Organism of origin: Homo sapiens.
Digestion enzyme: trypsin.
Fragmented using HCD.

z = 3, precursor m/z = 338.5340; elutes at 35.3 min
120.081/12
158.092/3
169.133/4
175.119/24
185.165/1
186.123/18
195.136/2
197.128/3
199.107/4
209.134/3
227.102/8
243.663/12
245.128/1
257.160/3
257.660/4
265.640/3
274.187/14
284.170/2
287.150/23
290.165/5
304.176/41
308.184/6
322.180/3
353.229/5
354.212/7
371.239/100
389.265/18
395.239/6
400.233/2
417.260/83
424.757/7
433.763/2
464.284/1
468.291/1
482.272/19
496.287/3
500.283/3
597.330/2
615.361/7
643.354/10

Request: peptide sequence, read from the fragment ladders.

For the precursor at m/z 338.5340 in charge state 3+, the neutral mass is 1012.580 Da.

y ions read from the C-terminal end; the starting point is water plus a proton (19.018):
y1 175.119: +156.101 = R
y2 274.187: +99.068 = V
y3 371.239: +97.052 = P
y4 500.283: +129.044 = E
y5 597.330: +97.047 = P
Between the last y ion and the whole peptide (MH+): 416.26 = a gap, not read here

Reading from the N-terminal end, the b series starts at a proton (1.007):
b2 304.176: +303.169 = a gap that may be F + R (this step gives no order)
b3 417.260: +113.084 = L/I
b5 643.354: +226.094 = a gap that may be E + P (this step gives no order)
What remains between the final b ion and the whole peptide (MH+, less water)? 352.22 = a gap, not read here

Reading, N- to C-terminus: <303.169>LPEPVR (unresolved stretches are given as masses). L is written for L/I.

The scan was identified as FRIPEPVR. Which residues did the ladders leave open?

303.169 Da is FR, whose residues add up to 303.170.
Whole peptide: calculated 1012.582 Da, measured 1012.580.

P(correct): 99%
Labelled peaks: 120.081 -> imm. F | 158.092 -> y1-NH3 | 169.133 -> int. PV-CO | 175.119 -> y1 | 186.123 -> y3^2+ | 197.128 -> int. PV | 199.107 -> int. PE-CO | 209.134 -> b3^2+ | 227.102 -> int. PE | 257.160 -> y2-NH3 | 257.660 -> b4^2+ | 274.187 -> y2 | 287.150 -> b2-NH3 | 290.165 -> y5-H2O^2+ | 304.176 -> b2 | 322.180 -> b5^2+ | 353.229 -> y3-H2O | 354.212 -> y3-NH3 | 371.239 -> y3 | 389.265 -> a3 | 400.233 -> b3-NH3 | 417.260 -> b3 | 424.757 -> y7-H2O^2+ | 433.763 -> y7^2+ | 482.272 -> y4-H2O | 496.287 -> int. RIPE | 500.283 -> y4 | 597.330 -> y5 | 615.361 -> a5 | 643.354 -> b5